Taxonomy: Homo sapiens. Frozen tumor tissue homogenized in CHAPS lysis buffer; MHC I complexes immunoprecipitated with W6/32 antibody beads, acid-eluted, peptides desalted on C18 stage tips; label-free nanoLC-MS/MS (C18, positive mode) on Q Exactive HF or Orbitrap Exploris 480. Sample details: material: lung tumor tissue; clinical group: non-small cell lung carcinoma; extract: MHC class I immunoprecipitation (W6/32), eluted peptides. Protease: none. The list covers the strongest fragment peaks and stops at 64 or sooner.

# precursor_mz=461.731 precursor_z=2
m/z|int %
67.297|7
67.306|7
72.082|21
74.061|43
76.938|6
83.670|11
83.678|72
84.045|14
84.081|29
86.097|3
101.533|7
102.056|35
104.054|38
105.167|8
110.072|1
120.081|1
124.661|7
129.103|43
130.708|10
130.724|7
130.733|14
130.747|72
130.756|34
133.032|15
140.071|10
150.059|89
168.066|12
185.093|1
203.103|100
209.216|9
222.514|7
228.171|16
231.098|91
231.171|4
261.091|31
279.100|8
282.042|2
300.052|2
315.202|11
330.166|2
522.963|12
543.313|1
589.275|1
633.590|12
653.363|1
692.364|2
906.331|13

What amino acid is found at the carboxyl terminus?
M, that is, methionine.

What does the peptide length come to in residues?
Length: 8 residues.

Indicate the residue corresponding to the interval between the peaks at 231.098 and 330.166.
Here the gap is 99.068, a match for valine (V) with its residue mass of 99.068.

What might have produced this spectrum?
TEVKSVEM
Confidence: fairly high

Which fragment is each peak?
y1 +M (150.059); y2 +E (279.100); y6 (692.364); b2 +TE (231.098); b3 +V (330.166); y2-H2O (261.091); a1 (74.061); a2 (203.103); internal VK (228.171); internal VKS (315.202); imm V (72.082); imm E-H2O (84.045); imm K-NH3 (84.081); imm E (102.056); imm M (104.054)

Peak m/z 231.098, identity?
At m/z 231.098: b2, corresponding to the first 2 residues (TE), charge 1+.

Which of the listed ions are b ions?
b2 and b3.

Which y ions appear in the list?
y1, y2 and y6.

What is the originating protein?
Elongation factor 1-alpha 1 (EEF1A1, P68104), residues 287 to 294 (not unique: other genes encoding it, 2).